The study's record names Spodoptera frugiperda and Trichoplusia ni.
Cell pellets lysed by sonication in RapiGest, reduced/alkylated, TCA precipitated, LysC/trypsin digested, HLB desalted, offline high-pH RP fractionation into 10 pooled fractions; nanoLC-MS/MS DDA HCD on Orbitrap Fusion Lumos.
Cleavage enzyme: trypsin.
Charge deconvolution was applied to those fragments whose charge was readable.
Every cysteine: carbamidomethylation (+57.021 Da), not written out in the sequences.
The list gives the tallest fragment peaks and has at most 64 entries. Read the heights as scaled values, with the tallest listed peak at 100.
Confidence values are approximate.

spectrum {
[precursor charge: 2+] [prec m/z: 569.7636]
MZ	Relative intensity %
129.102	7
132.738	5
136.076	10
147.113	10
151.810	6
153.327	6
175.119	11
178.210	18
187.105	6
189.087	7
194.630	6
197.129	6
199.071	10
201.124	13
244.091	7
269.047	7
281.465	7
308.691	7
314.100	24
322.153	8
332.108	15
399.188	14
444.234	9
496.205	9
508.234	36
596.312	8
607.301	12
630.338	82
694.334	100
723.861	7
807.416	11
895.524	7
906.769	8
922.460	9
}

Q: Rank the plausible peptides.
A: ESDISVWM[+15.9949]R
Certainty: very strong

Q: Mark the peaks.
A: 175.119: y_1 | 322.153: y_2 | 508.234: y_3 | 607.301: y_4 | 694.334: y_5 | 807.416: y_6 | 332.108: b_3 | 444.234: y_3-CH4SO | 630.338: y_5-CH4SO | 199.071: b_2-H2O | 314.100: b_3-H2O | 189.087: a_2 | 201.124: IS internal

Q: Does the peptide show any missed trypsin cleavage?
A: No.

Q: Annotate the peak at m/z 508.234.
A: The peak at m/z 508.234 is the ion y_3, which here means the last 3 residues (WMR), charge 1+.

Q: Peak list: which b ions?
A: b3.